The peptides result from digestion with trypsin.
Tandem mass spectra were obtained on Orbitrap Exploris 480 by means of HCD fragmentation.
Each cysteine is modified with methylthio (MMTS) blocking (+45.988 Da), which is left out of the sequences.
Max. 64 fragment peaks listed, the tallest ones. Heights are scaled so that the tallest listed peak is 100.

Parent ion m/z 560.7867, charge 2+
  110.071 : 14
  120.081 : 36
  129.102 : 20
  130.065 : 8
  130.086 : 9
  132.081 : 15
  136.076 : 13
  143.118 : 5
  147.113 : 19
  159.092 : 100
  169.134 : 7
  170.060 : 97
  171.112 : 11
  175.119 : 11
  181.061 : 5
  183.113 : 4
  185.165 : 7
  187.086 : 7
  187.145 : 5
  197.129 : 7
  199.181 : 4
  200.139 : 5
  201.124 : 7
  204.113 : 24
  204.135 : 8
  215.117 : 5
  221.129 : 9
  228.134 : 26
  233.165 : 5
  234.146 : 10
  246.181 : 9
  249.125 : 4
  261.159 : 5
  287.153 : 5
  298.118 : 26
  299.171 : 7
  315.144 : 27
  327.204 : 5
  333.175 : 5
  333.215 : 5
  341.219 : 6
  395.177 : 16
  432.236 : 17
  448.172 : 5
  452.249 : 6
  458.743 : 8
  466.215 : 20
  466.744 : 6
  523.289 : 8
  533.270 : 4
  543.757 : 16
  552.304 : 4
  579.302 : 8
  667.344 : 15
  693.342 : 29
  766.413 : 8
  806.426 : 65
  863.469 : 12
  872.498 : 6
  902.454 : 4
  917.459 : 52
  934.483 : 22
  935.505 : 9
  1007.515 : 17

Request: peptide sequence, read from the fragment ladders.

Precursor m/z = 560.7867, charge = 2+, neutral mass = 1119.559 Da.

The y ions, taken from the C-terminus, build up from water plus a proton (19.018):
y1 147.113: +128.095 = K
y2 246.181: +99.068 = V
y3 395.177: +148.996 = C(+45.99)
y4 466.215: +71.038 = A
y5 579.302: +113.087 = L/I
y6 693.342: +114.040 = N
y7 806.426: +113.084 = L/I
y8 934.483: +128.057 = Q
From: last y ion; to: whole peptide (MH+); difference: 186.08 = W

Matched to WQINIACVK, 1119.557 Da calc. The mass differences alone cannot distinguish L from I.

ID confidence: confident, 99%
Interpreted peaks:
y1-H2O	129.10
y1-NH3	130.09
y1	147.11
Imm-W	159.09
internal IN-CO	200.14
internal IN	228.13
y2	246.18
a2	287.15
b2-NH3	298.12
internal NIA	299.17
b2	315.14
internal INI	341.22
y3	395.18
y4	466.22
y5	579.30
y6	693.34
y7	806.43
y8-NH3	917.46
y8	934.48